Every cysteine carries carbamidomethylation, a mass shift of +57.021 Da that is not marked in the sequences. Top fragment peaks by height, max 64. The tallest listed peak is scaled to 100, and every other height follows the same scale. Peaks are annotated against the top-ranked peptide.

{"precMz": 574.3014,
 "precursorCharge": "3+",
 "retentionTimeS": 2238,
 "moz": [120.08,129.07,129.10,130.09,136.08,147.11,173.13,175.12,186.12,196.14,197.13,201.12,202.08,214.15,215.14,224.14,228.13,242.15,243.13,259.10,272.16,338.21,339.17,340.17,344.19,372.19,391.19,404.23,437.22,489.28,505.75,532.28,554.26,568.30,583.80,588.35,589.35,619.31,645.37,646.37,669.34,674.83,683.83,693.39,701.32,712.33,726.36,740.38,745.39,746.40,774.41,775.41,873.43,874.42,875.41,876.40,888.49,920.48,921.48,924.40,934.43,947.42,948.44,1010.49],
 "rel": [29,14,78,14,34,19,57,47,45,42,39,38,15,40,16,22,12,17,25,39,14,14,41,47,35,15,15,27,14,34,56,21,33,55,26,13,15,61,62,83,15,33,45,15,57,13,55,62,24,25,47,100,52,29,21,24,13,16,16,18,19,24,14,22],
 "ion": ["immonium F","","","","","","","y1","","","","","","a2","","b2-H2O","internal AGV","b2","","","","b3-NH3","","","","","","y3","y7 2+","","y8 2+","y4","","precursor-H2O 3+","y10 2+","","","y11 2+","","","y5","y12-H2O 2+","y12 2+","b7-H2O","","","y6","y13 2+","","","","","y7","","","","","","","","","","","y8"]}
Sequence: QLLEAGVHFGHQTQR
ID confidence: 0.99
Mass error: +1.1 ppm
Cleavages seen: 11 of 14
Precursor neutral mass: 1719.882 Da
Stretches of unproven order: Q1-L2, G6-V7, T13-Q14
Likely interfering peptide: SGGGLEGVTAAAR (2+, m/z 573.30): b3 202.08, b4 259.10, b5 372.19, y5 489.28, y6 588.35, y7 645.37, y8 774.41

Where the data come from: Proteins were digested with trypsin. Acquisition details: instrument Q Exactive HF-X, fragmentation HCD.